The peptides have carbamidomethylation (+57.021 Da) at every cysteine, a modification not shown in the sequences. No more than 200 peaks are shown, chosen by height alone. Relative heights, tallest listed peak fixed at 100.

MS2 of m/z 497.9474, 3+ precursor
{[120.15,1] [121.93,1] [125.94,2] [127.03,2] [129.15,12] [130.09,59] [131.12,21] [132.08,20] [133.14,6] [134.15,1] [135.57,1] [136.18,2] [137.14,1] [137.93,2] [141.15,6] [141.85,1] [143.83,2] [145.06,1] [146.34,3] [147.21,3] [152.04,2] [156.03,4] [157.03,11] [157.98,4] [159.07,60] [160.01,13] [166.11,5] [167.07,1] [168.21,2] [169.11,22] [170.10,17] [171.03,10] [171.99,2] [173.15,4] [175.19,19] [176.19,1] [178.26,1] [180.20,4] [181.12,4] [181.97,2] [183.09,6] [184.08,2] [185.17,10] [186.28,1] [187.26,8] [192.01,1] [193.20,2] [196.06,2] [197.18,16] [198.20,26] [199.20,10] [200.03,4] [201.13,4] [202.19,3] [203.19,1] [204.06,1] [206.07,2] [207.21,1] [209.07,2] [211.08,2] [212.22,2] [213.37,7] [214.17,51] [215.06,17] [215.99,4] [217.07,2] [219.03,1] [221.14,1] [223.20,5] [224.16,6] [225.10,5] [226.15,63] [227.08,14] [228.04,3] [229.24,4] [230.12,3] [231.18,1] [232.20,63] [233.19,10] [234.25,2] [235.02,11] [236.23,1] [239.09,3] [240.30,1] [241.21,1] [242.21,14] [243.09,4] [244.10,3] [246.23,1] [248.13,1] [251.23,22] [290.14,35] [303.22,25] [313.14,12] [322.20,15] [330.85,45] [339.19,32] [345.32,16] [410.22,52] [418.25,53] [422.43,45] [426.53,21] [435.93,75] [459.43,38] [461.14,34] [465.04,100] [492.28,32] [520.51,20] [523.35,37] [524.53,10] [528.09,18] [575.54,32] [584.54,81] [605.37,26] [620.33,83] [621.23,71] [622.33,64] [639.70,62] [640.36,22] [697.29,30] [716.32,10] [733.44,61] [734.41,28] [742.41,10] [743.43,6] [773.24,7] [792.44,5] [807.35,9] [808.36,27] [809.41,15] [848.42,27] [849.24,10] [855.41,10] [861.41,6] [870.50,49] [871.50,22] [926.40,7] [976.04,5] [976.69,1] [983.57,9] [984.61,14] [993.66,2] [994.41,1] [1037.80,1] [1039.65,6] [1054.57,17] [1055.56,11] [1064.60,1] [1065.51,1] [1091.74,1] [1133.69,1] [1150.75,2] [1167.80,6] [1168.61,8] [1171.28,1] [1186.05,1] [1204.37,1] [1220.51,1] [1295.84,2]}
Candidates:
* VPQLAIHLSDDRK - very strong
PTMs: none
Elemental formula: C65H110N20O20
Matched intensity: 35%
Protein match: Probable M18 family aminopeptidase 2 (apeB, I7FLC6)
Organism: Mycolicibacterium smegmatis
Measured neutral mass: 1490.820 Da
Fragment matches:
| m/z | ion |
|---|---|
| 147.21 | y(1)+ |
| 303.22 | y(2)+ |
| 418.25 | y(3)+ |
| 620.33 | y(5)+ |
| 733.44 | y(6)+ |
| 870.50 | y(7)+ |
| 435.93 | y(7)++ |
| 983.57 | y(8)+ |
| 1054.57 | y(9)+ |
| 528.09 | y(9)++ |
| 1167.80 | y(10)+ |
| 584.54 | y(10)++ |
| 697.29 | y(12)++ |
| 465.04 | y(12)+++ |
| 197.18 | b(2)+ |
| 129.15 | y(1)-H2O+ |
| 130.09 | y(1)-NH3+ |
| 605.37 | b(6)-NH3+ |
| 742.41 | b(7)-NH3+ |
| 169.11 | a(2)+ |
| 734.41 | y(6)+ isotope |
| 743.43 | b(7)-NH3+ isotope |
| 871.50 | y(7)+ isotope |
| 1055.56 | y(9)+ isotope |

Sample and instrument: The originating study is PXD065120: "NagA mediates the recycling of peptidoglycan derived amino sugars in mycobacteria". The specimen is from Mycolicibacterium smegmatis. The digestion used trypsin. MS used: Orbitrap Fusion. Fragment m/z values are accurate only to about 0.5.